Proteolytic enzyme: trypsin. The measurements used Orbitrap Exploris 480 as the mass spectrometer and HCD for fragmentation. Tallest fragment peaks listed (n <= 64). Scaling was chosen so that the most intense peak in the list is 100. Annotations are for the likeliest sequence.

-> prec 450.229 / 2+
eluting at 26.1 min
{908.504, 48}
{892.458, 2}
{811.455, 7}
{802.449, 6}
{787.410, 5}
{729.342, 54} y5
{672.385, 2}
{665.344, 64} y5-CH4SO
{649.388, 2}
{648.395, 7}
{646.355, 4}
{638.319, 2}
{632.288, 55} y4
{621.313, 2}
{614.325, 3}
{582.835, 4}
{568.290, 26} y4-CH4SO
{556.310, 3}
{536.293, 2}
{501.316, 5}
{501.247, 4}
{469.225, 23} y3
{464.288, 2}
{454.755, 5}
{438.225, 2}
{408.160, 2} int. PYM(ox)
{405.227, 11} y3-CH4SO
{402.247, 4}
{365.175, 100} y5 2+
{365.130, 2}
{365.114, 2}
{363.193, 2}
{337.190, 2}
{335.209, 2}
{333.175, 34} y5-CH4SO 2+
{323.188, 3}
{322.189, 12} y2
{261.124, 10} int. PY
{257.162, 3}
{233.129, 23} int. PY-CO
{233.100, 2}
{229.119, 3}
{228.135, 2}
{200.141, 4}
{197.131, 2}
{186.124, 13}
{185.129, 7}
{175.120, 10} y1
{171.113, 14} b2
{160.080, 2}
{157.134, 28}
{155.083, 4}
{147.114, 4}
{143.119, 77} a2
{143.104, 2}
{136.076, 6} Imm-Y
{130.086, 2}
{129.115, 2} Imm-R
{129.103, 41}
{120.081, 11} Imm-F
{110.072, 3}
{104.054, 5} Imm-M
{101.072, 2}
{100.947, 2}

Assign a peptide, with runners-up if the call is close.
{"GLPYM(ox)FR": "secure, 99%"}